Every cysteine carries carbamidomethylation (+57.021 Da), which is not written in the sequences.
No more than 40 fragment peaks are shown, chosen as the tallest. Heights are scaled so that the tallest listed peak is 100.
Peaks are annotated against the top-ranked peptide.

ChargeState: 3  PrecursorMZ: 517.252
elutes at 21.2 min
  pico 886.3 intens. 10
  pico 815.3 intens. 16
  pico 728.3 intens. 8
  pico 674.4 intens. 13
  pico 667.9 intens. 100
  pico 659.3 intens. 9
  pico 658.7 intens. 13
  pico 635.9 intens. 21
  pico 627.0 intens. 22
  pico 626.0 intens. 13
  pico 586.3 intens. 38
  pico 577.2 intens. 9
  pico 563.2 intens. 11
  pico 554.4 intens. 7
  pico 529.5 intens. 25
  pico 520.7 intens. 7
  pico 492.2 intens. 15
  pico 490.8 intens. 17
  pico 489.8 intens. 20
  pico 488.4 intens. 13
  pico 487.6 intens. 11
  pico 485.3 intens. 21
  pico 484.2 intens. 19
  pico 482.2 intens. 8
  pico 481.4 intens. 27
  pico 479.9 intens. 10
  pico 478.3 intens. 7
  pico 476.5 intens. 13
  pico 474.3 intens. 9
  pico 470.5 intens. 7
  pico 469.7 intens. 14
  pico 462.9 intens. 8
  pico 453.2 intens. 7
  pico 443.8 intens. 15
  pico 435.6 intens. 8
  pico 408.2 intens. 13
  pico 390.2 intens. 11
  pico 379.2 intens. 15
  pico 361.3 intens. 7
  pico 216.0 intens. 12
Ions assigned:
m/z 216.0: b2
m/z 379.2: b3
m/z 408.2: y7++
m/z 443.8: y8++
m/z 453.2: b9-H2O++
m/z 474.3: b4-H2O
m/z 485.3: y9-H2O++
m/z 488.4: y13+++
m/z 492.2: b4
m/z 520.7: y10-H2O++
m/z 529.5: y10++
m/z 563.2: b5
m/z 577.2: y11-H2O++
m/z 586.3: y11++
m/z 667.9: y12++
m/z 728.3: y6
m/z 815.3: y7
m/z 886.3: y8
Sequence: SKYLATASTM(+15.99)D(-18.01)HAR [uncertain] or SKYLATAST(-18.01)M(+15.99)DHAR [outside chance] or SKYLATAS(-18.01)TM(+15.99)DHAR [outside chance]
Observed mass: 1548.734 Da

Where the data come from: The study's record names Mus musculus and Rattus norvegicus. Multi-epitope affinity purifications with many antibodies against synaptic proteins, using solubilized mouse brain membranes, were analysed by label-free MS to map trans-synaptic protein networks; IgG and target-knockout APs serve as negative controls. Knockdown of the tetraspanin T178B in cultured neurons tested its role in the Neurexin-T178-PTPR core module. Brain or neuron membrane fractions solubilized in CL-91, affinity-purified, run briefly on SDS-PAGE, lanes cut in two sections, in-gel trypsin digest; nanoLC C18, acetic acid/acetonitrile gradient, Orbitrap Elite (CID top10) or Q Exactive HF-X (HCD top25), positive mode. Sample conditions: material: brain membrane fraction; treatment: affinity purification with anti-GBRG2; method: Orbitrap Elite, CID top10. The protein sample was treated with trypsin for digestion. Fragmentation by CID. MS2 resolution: low (0.5 m/z tolerance).